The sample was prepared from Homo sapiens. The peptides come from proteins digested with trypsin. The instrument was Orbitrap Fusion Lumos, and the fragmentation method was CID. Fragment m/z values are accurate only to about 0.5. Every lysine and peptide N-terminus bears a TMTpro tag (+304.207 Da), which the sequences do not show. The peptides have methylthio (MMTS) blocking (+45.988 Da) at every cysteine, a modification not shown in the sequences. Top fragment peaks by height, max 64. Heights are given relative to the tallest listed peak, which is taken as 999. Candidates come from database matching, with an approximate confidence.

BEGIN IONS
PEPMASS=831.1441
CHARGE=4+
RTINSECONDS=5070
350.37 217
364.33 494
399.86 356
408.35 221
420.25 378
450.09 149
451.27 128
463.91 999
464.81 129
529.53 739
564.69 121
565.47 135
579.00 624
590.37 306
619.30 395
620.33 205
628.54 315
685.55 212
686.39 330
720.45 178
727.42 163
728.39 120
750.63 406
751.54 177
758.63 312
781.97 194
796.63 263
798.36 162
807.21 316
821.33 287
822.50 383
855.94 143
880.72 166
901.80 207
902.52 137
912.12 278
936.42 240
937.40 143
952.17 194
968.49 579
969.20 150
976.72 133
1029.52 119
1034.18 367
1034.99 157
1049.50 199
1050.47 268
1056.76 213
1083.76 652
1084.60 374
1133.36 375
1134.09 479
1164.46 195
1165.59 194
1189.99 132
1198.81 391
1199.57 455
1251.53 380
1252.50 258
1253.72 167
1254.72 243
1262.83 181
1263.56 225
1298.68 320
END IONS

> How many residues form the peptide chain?
27 amino acid residues.

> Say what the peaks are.
619.30 = y5; 821.33 = y7; 936.42 = y8; 1049.50 = y9; 1164.46 = y10; 1251.53 = y11; 781.97 = y14^2; 912.12 = y16^2; 976.72 = y17^2; 1034.18 = y18^2; 1083.76 = y19^2; 1133.36 = y20^2; 1198.81 = y21^2; 1262.83 = y22^2; 420.25 = b1; 590.37 = b3; 727.42 = b4; 364.33 = b4^2; 798.36 = b5; 399.86 = b5^2; 463.91 = b6^2; 529.53 = b7^2; 579.00 = b8^2; 628.54 = b9^2; 750.63 = b11^2; 807.21 = b12^2; 880.72 = b13^2; 758.63 = b18^3; 1029.52 = a7; 620.33 = y5 13C; 937.40 = y8 13C; 1252.50 = y11 13C

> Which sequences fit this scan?
DLGHAQMVVDELFSSHSDLDSDSELDR
Probability correct: 0.99
Lower-ranked matches: nothing close

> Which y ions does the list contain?
y5, y7, y8, y9, y10, y11, y14, y16, y17, y18, y19, y20, y21 and y22.